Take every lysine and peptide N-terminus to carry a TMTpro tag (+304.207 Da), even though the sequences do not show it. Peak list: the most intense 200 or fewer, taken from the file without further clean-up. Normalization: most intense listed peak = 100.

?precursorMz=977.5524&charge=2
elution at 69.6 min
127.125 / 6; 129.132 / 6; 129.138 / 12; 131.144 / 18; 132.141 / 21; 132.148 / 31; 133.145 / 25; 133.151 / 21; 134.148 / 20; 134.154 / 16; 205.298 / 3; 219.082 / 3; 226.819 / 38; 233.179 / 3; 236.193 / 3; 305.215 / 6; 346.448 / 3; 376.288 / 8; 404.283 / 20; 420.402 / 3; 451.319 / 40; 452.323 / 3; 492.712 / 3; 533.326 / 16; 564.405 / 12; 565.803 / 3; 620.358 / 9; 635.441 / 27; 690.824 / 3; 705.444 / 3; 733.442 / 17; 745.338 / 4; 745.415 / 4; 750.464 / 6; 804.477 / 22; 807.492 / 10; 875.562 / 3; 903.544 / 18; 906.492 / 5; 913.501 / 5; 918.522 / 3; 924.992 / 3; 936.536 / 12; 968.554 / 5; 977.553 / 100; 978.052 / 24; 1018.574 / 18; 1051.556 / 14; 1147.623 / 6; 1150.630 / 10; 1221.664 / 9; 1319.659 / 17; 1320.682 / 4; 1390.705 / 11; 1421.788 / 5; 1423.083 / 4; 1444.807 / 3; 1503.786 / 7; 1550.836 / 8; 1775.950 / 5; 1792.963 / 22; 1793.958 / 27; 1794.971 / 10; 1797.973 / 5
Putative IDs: {"VESLAVDEGDAIK": "secure, 99%"}
Mods: only the fixed ones
Elemental formula: C73[13C]14H146N16[15N]4O29
Mass error: -0.7 ppm
Share of listed intensity explained: 79%
Residues whose order the peaks leave open: none
Peak labels: 127.125 -> reporter ion, 129.132 -> reporter ion, 129.138 -> reporter ion, 131.144 -> reporter ion, 132.141 -> reporter ion, 132.148 -> reporter ion, 133.145 -> reporter ion, 133.151 -> reporter ion, 134.148 -> reporter ion, 134.154 -> reporter ion, 305.215 -> whole tag, 376.288 -> a1, 404.283 -> b1, 451.319 -> y1, 452.323 -> y1 13C, 533.326 -> b2, 564.405 -> y2, 620.358 -> b3, 635.441 -> y3, 705.444 -> a4, 733.442 -> b4, 750.464 -> y4, 804.477 -> b5, 807.492 -> y5, 903.544 -> b6, 918.522 -> y6-H2O, 936.536 -> y6, 968.554 -> precursor-H2O++, 977.553 -> precursor++, 978.052 -> precursor++ 13C, 1018.574 -> b7, 1051.556 -> y7, 1147.623 -> b8, 1150.630 -> y8, 1221.664 -> y9, 1319.659 -> b10, 1390.705 -> b11, 1421.788 -> y11, 1503.786 -> b12, 1550.836 -> y12

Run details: Digestion protease: trypsin. MS/MS acquired on Orbitrap Fusion Lumos.